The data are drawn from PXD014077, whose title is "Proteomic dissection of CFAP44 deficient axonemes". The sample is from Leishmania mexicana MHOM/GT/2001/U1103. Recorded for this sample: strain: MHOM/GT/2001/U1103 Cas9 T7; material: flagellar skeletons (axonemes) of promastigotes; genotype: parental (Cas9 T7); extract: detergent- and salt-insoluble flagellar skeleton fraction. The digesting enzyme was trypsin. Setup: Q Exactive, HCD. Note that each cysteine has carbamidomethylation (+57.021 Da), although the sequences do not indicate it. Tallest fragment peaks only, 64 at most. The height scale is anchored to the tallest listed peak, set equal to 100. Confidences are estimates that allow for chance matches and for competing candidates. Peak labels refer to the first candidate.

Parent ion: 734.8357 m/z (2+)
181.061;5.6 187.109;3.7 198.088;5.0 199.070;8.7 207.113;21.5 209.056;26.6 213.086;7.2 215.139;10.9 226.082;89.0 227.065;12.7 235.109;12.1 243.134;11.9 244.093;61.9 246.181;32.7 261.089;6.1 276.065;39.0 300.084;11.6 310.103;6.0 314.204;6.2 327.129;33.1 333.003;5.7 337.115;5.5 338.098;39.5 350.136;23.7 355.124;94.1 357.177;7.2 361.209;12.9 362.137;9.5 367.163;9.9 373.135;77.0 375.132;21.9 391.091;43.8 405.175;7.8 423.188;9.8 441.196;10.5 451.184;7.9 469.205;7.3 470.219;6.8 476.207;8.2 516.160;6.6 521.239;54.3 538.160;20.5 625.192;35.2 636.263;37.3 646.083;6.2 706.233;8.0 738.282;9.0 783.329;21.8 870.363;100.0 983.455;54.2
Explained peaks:
246.181  y2 +VK
361.209  y3 +D
521.239  y4 +C
636.263  y5 +D
783.329  y6 +F
870.363  y7 +S
983.455  y8 +I
244.093  b2 +EN
373.135  b3 +E
226.082  b2-18
227.065  b2-17
355.124  b3-18
207.113  int. SF-28
215.139  int. EL-28
235.109  int. SF
243.134  int. EL
276.065  int. DC
350.136  int. SFD
357.177  int. NEL
375.132  int. CDV
391.091  int. DCD
538.160  int. FDCD
Match: ENELISFDCDVK (almost certain, 99%)
Elemental formula: C62H97N15O24S
Monoisotopic mass: 1467.6552 Da
Error: +1.1 ppm
Explained intensity: 73%
Bond coverage: 9 of 11
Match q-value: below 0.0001
From protein: Uncharacterized protein (LMXM_31_3010, E9B384)
Taxon: Leishmania mexicana
Observed mass: 1467.657 Da
Residues the ladder does not order: E1-N2, V11-K12